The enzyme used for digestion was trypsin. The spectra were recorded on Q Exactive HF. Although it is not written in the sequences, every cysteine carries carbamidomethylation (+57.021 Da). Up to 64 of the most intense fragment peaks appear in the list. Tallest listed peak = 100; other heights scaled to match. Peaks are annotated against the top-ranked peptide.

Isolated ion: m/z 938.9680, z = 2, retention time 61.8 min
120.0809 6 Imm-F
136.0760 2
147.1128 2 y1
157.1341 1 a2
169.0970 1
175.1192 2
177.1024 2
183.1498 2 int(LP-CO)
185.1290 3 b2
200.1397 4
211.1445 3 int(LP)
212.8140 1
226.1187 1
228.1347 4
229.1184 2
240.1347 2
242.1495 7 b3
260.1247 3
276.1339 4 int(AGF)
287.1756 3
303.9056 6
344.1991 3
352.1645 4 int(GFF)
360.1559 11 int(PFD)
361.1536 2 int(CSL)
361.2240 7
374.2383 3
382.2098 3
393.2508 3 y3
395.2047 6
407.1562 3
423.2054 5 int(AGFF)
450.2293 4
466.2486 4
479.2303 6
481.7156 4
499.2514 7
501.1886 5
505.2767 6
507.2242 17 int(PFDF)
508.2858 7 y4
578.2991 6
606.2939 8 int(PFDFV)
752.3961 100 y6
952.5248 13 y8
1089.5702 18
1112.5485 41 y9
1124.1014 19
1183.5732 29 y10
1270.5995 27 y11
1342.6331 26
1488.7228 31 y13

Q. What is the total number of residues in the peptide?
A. 17 amino acid residues.

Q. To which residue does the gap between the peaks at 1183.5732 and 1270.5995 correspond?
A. The difference is 87.0263, which corresponds to serine (S), residue mass 87.0320.

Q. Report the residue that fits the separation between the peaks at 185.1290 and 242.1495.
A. The separation is 57.0205, consistent with glycine (G) at residue mass 57.0215.

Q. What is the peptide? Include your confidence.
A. IAGFFASACSLPFDFVK [99%]